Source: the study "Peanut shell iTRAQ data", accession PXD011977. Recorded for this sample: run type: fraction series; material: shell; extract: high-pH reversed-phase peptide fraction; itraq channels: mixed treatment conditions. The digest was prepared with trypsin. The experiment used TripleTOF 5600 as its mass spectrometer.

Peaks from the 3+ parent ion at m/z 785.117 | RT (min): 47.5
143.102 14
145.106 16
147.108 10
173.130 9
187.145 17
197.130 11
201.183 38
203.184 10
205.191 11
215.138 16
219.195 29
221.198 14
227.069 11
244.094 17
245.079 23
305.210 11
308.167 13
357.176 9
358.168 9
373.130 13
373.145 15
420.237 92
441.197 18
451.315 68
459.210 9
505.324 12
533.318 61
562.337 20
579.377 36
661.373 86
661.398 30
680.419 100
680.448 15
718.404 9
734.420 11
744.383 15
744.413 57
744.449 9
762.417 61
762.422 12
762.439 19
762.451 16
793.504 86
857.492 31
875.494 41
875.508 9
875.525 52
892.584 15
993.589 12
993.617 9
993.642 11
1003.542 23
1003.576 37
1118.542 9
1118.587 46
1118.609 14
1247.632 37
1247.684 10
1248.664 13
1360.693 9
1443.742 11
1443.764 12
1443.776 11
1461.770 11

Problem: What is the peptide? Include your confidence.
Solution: (itraq8)-DIQTLQDELTVITQK(itraq8) (99%)

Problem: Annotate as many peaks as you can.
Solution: 215.138 is internal-TL | 305.210 is intact tag | 357.176 is internal-LQD | 373.130 is internal-QDE | 420.237 is b1 | 451.315 is y1 | 505.324 is a2 | 533.318 is b2 | 562.337 is y2-NH3 | 579.377 is y2 | 661.373 is b3 | 680.419 is y3 | 744.413 is b4-H2O | 762.422 is b4 | 793.504 is y4 | 857.492 is b5-H2O | 875.508 is b5 | 892.584 is y5 | 993.617 is y6 | 1003.576 is b6 | 1118.609 is b7 | 1247.632 is b8 | 1443.764 is b10-H2O | 1461.770 is b10

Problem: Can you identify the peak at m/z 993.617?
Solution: The ion y6 gives the peak at m/z 993.617; it corresponds to the last 6 residues (TVITQK), charge 1+.